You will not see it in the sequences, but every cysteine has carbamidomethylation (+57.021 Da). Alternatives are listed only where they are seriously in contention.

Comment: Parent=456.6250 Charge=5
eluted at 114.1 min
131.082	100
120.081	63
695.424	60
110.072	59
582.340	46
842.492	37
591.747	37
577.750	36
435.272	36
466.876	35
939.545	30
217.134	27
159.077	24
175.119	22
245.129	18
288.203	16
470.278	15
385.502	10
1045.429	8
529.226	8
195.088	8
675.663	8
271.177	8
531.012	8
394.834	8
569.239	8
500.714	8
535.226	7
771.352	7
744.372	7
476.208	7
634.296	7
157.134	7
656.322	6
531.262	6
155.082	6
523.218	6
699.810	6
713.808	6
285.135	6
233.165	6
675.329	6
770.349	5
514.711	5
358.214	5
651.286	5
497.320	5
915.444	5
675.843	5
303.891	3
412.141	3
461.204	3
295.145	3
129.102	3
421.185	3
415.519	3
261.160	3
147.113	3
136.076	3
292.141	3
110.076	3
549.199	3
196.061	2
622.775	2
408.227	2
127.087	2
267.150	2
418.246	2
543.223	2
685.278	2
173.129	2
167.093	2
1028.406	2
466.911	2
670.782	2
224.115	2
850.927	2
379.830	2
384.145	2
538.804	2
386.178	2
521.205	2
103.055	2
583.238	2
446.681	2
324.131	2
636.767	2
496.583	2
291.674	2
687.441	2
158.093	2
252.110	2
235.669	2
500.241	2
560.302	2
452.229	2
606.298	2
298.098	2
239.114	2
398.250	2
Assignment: SAPGHENVHCNHPFLFFIR - secure, 99%
PTMs: only the fixed ones
Molecular formula: C104H147N31O26S
Share of listed intensity explained: 69%
Backbone bonds with an ion: 15 of 18
Source protein: Serpin B13 (SERPINB13, Q9UIV8)
Protein positions: 357-375
Protein's organism: Homo sapiens
Observed mass: 2278.089 Da
Peak identities: imm. H 110.072; imm. F 120.081; internal PG-CO 127.087; a2 131.082; internal PG 155.082; y1-NH3 158.093; b2 159.077; internal GH-CO 167.093; y1 175.119; internal GH 195.088; internal PF-CO 217.134; internal NH-CO 224.115; internal FL-CO 233.165; internal PF 245.129; internal NH 252.110; internal FL 261.160; internal FF-CO 267.150; y2-NH3 271.177; y2 288.203; y4++ 291.674; internal PGH 292.141; internal FF 295.145; internal HC 298.098; internal GHE 324.131; internal PFL 358.214; internal FLF 408.227; internal HCN 412.141; y3-NH3 418.246; internal PGHE 421.185; y3 435.272; y7++ 470.278; y11+++ 496.583; internal PGHEN 535.226; y8++ 538.804; internal HCNH 549.199; y4 582.340; internal PGHENV 634.296; y15+++ 656.322; b12++ 670.782; y16+++ 675.329; y16+++ iso1 675.663; y10++ 675.843; y5 695.424; y11++ 744.372; y6 842.492; y13++ 850.927; y14++ 915.444; y7 939.545

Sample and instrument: The analysed material came from Homo sapiens. Experimental condition: material: stimulated saliva; extract: LysC and trypsin digest; method: nano-LC C18 reversed phase, Q Exactive HF, top12 DDA HCD. Fragmentation used: HCD.